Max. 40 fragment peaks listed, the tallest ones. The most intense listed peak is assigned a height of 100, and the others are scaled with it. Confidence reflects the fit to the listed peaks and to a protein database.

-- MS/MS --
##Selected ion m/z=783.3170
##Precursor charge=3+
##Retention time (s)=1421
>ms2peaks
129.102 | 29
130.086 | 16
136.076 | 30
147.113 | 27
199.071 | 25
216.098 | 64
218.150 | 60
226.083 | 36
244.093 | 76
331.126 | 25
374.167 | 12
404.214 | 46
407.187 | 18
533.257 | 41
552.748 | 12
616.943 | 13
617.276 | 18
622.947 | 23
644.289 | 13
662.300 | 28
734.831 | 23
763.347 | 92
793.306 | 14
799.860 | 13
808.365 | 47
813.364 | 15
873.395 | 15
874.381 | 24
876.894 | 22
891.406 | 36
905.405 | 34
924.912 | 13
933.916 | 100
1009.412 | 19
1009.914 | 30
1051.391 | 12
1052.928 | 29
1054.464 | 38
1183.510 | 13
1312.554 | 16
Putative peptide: NESC(triox)GGHFREEYQTEEGEAK [fairly confident, 90%]
Chemical formula: C94H138N28O41S | Precursor error: -0.1 ppm | Explained intensity: 88% | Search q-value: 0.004 | Protein match: succinate dehydrogenase (sdhA, A0A0S3UKA6) | Residues: 598-617 | Stretches of unproven order: N1-E2, G17-E18
Fragment ions: 933.916 y16++; 763.347 y7+; 244.093 b2+; 216.098 a2+; 218.150 y2+; 808.365 y13++; 404.214 y4+; 533.257 y5+; 1054.464 y9+; 891.406 y8+; 226.083 b2-H2O+; 905.405 y15++; 136.076 immonium Y; 1009.914 y17++ isotope; 1052.928 y18++; 129.102 y1-H2O+; 662.300 y6+; 147.113 y1+; 331.126 b3+; 874.381 y8-NH3+; 734.831 y12++; 876.894 y14++; 1009.412 y17++; 1312.554 y11+; 130.086 y1-NH3+; 873.395 y8-H2O+; 793.306 b13++; 799.860 y13-NH3++; 924.912 y16-H2O++; 644.289 y6-H2O+; 1183.510 y10+

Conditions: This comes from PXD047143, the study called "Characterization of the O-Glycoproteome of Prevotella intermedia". The sample was obtained from Prevotella intermedia ATCC 25611 = DSM 20706. Experimental condition: strain: ATCC 25611. Proteins were digested with trypsin. Spectrometer: Orbitrap Fusion Lumos.